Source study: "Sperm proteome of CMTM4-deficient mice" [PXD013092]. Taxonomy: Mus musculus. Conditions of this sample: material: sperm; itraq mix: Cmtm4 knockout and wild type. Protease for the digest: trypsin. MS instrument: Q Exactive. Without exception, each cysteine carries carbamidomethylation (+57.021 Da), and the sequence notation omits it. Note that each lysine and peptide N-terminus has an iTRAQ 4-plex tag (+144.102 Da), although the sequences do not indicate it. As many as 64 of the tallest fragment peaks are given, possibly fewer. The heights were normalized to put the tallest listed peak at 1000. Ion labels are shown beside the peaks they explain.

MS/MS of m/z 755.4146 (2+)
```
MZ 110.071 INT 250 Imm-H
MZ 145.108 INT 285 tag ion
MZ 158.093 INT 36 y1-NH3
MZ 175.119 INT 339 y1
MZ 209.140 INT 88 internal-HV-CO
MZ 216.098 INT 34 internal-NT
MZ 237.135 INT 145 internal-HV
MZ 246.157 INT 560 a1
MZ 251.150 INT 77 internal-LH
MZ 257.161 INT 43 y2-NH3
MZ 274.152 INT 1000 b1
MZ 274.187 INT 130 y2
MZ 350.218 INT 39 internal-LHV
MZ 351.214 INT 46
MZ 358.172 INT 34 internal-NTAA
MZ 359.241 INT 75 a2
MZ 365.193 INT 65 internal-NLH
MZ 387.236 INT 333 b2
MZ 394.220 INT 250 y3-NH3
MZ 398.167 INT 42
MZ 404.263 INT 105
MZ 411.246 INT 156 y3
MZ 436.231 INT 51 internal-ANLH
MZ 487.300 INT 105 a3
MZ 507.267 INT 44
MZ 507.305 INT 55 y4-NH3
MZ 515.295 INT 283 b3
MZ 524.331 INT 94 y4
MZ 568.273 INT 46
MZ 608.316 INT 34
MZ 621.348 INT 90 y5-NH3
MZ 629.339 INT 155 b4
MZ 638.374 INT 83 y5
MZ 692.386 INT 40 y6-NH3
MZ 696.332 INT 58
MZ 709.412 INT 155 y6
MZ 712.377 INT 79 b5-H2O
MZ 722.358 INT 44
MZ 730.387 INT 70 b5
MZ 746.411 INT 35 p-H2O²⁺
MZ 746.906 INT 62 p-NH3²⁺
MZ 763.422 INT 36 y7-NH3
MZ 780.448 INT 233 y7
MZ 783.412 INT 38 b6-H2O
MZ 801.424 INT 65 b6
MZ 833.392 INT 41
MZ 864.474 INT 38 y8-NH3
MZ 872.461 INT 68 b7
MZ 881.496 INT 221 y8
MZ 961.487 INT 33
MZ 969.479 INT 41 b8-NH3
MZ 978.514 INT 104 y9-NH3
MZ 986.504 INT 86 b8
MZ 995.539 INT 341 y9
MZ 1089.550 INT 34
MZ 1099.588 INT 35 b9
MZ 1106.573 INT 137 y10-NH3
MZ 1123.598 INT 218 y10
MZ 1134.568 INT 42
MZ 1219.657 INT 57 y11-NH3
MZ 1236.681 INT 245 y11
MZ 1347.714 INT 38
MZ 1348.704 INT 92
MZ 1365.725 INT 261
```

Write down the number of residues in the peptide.
Length: 12 residues.

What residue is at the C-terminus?
Arginine, R.

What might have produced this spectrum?
ELQNTAANLHVR
Probability: 99%

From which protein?
Secretory carrier-associated membrane protein 2 (Scamp2, Q9ERN0), residues 105 to 116.

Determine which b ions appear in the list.
b1, b2, b3, b4, b5, b6, b7, b8 and b9.